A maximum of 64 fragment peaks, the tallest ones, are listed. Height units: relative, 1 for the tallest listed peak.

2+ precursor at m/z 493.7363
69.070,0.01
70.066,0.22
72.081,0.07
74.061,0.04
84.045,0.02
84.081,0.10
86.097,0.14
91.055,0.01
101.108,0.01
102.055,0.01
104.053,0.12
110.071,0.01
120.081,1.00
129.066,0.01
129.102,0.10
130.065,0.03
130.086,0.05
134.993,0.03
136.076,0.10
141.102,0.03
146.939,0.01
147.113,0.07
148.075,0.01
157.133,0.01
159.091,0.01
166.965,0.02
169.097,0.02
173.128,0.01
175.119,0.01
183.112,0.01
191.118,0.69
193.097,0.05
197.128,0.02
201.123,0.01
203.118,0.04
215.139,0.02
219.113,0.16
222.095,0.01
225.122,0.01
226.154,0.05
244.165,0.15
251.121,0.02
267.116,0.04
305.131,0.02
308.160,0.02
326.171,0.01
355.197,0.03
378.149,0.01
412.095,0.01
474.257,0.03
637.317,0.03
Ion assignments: 147.113 (y1); 244.165 (y2); 474.257 (y4); 637.317 (y5); 219.113 (b2); 129.102 (y1-18); 130.086 (y1-17); 226.154 (y2-18); 355.197 (y3-18); 191.118 (a2); 70.066 (Imm-P); 74.061 (Imm-T); 84.045 (Imm-E-18); 84.081 (Imm-K-17); 101.108 (Imm-K); 102.055 (Imm-E); 104.053 (Imm-M); 120.081 (Imm-F); 136.076 (Imm-Y)
Peptide: AFMYTEPK
Estimated confidence: secure, 99%
Other contenders: n/a
Modifications: none
Molecular formula: C46H67N9O13S
Monoisotopic mass: 985.4579 Da
Share of listed intensity explained: 79%
Bond coverage: 5 of 7
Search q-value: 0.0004
From protein: Uroporphyrinogen decarboxylase (hemE, A0A0B6AD31)
Position in protein: 168-175
Protein's organism: Priestia megaterium
Measured neutral mass: 985.458 Da
Order taken from the database: A1-F2, T5-E6

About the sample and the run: Sample organism: Priestia megaterium NBRC 15308 = ATCC 14581. Sample details: strain: NBRC 15308 (ATCC 14581). The enzyme used for digestion was trypsin. Source instrument: Q Exactive.